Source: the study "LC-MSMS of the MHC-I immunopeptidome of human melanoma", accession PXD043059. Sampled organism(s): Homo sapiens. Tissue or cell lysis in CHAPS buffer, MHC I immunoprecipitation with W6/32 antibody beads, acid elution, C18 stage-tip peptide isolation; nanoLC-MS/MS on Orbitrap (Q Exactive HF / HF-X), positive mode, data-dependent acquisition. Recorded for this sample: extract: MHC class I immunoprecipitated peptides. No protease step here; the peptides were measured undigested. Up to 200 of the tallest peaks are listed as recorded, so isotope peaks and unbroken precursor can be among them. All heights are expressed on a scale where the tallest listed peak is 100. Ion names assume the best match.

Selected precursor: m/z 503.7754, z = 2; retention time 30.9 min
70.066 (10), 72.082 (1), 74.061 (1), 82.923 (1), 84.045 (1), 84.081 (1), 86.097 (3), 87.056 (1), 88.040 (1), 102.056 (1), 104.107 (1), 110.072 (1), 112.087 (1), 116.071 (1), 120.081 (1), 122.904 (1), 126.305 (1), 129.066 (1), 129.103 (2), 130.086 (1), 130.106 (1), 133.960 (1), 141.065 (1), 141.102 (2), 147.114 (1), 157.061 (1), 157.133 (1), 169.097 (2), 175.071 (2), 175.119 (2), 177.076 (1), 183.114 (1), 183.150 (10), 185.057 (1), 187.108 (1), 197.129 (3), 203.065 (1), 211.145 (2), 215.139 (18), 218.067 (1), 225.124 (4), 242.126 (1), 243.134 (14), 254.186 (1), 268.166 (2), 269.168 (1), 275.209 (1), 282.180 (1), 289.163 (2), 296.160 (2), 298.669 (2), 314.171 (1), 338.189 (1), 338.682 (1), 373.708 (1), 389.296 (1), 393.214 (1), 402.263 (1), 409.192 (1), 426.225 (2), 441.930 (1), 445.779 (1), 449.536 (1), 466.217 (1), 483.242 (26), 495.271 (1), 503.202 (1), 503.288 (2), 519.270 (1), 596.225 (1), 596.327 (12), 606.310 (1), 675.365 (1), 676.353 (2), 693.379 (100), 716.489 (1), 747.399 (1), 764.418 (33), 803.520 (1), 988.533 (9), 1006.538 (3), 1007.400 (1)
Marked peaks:
- 175.119: y(1) +R
- 289.163: y(2) +N
- 426.225: y(3) +H
- 483.242: y(4) +G
- 242.126: y(4)++
- 596.327: y(5) +I
- 298.669: y(5)++
- 693.379: y(6) +P
- 764.418: y(7) +A
- 243.134: b(2) +EL
- 314.171: b(3) +A
- 409.192: y(3)-NH3
- 466.217: y(4)-NH3
- 676.353: y(6)-NH3
- 338.682: y(6)-NH3++
- 225.124: b(2)-H2O
- 296.160: b(3)-H2O
- 393.214: b(4)-H2O
- 102.056: a(1)
- 215.139: a(2)
- 1006.538: prec
- 141.102: internal AP-CO
- 169.097: internal AP
- 183.150: internal PI-CO
- 211.145: internal PI
- 268.166: internal PIG
- 282.180: internal LAP
- 519.270: internal PIGHN
- 70.066: imm P
- 84.045: imm E-H2O
- 86.097: imm L/I
- 87.056: imm N
- 110.072: imm H
- 112.087: imm R-NH3
- 269.168: internal PIG 13C
ID: ELAPIGHNR, 99%
PTMs: none | Mass error: +0.7 ppm | Intensity explained: 88% | Cleavages seen: 7 of 8 | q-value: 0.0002 | Protein match: L-dopachrome tautomerase (DCT, P40126) | Protein positions: 420-428 | Protein's organism: Homo sapiens